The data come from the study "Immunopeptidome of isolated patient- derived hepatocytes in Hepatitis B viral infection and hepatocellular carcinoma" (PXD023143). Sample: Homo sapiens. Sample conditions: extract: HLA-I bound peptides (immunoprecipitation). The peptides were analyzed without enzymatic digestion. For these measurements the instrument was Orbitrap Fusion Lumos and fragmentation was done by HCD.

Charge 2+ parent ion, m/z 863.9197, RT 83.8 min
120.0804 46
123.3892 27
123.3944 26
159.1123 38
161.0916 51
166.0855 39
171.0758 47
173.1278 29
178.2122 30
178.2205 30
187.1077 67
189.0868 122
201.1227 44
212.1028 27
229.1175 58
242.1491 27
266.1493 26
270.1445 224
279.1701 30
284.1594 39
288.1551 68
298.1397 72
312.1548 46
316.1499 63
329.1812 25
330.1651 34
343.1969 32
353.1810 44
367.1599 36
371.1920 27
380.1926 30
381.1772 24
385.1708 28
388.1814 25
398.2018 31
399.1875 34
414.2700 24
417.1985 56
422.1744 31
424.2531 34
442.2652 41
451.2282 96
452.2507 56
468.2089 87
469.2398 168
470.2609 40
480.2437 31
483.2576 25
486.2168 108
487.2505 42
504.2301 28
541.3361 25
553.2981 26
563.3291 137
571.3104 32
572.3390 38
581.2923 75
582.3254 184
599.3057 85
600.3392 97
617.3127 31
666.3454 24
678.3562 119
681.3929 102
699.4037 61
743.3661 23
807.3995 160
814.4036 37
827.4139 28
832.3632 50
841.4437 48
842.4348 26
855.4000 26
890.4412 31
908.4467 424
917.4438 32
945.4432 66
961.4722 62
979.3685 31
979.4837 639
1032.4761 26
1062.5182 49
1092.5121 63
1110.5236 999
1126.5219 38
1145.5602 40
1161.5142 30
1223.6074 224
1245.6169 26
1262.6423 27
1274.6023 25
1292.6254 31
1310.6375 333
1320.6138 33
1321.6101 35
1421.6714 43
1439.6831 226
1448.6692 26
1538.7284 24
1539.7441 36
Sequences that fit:
  TSVESIMATEDRQLF: high, 99%
Chemical formula: C73H119N19O27S
Calculated monoisotopic mass: 1725.8244 Da
Error: +0.3 ppm
Cleavages seen: 13 of 14
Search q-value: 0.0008
From protein: Carbamoyl-phosphate synthase [ammonia], mitochondrial (CPS1, P31327)
Residues: 536-550
Neutral mass: 1725.825 Da
Identified fragments: y9 1110.5236; y8 979.4837; y7 908.4467; y11 1310.6375; y12 1439.6831; b3-18 270.1445; y10 1223.6074; y6 807.3995; y4 563.3291; b2 189.0868; y5 678.3562; b5-18 486.2168; b6-18 599.3057; internal SVE-18 298.1397; b3 288.1551; internal SV 187.1077; internal SVE 316.1499; y9-18 1092.5121; y8-18 961.4722; internal VE 229.1175; b4 417.1985; a2 161.0916; b2-18 171.0758; internal ESI-18 312.1548; F immonium 120.0804; internal SI 201.1227; y12-18 1421.6714; y1 166.0855; internal SV-28 159.1123; b12+i 1321.6101; b4-18 399.1875; internal ESI 330.1651; b12 1320.6138; b6 617.3127; y7-18 890.4412; y11-18 1292.6254; y2 279.1701; internal SI-28 173.1278; b5 504.2301; internal QL 242.1491; parent-17^2 855.4000; b13 1448.6692